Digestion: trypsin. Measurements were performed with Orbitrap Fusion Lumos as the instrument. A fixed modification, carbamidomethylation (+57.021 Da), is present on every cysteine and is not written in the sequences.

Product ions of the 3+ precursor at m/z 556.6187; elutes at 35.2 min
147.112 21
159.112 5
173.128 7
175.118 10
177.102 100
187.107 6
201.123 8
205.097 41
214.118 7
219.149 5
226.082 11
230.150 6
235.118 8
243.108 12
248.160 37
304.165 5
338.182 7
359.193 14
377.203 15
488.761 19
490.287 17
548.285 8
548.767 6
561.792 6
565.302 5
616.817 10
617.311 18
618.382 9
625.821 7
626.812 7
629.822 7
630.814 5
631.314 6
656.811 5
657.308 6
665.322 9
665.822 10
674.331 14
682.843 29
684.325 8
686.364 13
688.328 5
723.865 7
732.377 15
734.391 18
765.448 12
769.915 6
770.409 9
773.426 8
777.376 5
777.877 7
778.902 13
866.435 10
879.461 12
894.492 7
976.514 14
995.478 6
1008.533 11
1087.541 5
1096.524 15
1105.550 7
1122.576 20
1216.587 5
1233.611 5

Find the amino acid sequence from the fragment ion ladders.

The 3+ precursor at m/z 556.6187 corresponds to a neutral mass of 1666.834 Da.

Stepping through the y ions from the C-terminus, beginning from water plus a proton (19.018):
y1 147.112: +128.094 = K
y2 248.160: +101.048 = T
y3 377.203: +129.043 = E
y4 490.287: +113.084 = L/I
y5 618.382: +128.095 = K
y6 765.448: +147.066 = F
y7 894.492: +129.044 = E
y8 1008.533: +114.041 = N
y9 1122.576: +114.043 = N
From the last y ion to the intact peptide (MH+): 545.27 = an unresolved gap

The b ladder begins at 1.007 (a proton) and is read from the N-terminus:
b2 205.097: +204.090 = possibly F + G
b3 304.165: +99.068 = V

The complement of y 1122.576 lies 242.11 from b 304.165: possibly E + L/I, or N + Q

Putting the steps together: <gap 204.090>V<gap 242.11>NNEFKLETK. This is not a full sequence. Any L could be I.

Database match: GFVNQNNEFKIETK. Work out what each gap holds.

The gap of 204.090 is GF, calculated 204.090.
The gap of 242.11 is NQ, calculated 242.102.
Peptide mass: 1666.831 Da (calculated).

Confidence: 99%
Annotated peaks: a2 177.102, b2 205.097, y2 248.160, y11^2 682.843, y1 147.112, y9 1122.576, y10-NH3^2 617.311, y4 490.287, y12^2 732.377, y3 377.203, y3-H2O 359.193, y11-NH3^2 674.331, y6 765.448, int NQ 243.108, y8 1008.533, y10-H2O^2 616.817, y5 618.382, y10^2 625.821, int VN 214.118, y9-NH3 1105.550, y7 894.492, y12-NH3^2 723.865, y2-H2O 230.150, y9^2 561.792, b3 304.165, y10-NH3 1233.611